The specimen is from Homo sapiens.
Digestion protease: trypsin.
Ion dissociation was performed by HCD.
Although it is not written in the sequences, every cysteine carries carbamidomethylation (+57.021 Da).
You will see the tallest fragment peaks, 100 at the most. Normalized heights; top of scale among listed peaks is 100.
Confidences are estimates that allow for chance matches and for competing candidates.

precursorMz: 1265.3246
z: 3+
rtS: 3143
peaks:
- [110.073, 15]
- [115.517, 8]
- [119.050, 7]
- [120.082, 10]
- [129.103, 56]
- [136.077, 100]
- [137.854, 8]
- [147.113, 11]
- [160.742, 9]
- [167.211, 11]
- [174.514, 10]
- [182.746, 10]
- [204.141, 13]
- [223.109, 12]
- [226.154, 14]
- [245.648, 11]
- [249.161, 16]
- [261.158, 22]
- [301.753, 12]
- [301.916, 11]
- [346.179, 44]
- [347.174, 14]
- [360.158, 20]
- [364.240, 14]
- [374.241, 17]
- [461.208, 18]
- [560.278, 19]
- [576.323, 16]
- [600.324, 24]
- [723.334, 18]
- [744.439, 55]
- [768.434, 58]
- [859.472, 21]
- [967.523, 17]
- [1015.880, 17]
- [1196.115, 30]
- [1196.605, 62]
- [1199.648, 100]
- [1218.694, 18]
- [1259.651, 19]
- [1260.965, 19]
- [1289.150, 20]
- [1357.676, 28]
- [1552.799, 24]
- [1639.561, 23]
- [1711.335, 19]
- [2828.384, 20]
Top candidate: LSYLDVYLIHWPQGFKSGDDLFPKDDKGNAIGGK
Estimated probability: 90%
PTMs: none; Precursor error: +9.7 ppm; From protein: Aldo-keto reductase family 1 member B10 (AKR1B10, O60218); Protein's organism: Homo sapiens; Measured neutral mass: 3792.952 Da
Peak labels: immonium Y at 136.077; y12 at 1199.648; y1-H2O at 129.103; y8 at 744.439; b3-H2O at 346.179; y23^2 at 1196.115; y25^2 at 1357.676; y12^2 at 600.324; y3 at 261.158; y9 at 859.472; y24^2 at 1289.150; precursor-NH3^3 at 1259.651; b8 at 967.523; y4 at 374.241; immonium H at 110.073; internal-PK at 226.154; internal-LIH at 364.240; y1 at 147.113; immonium F at 120.082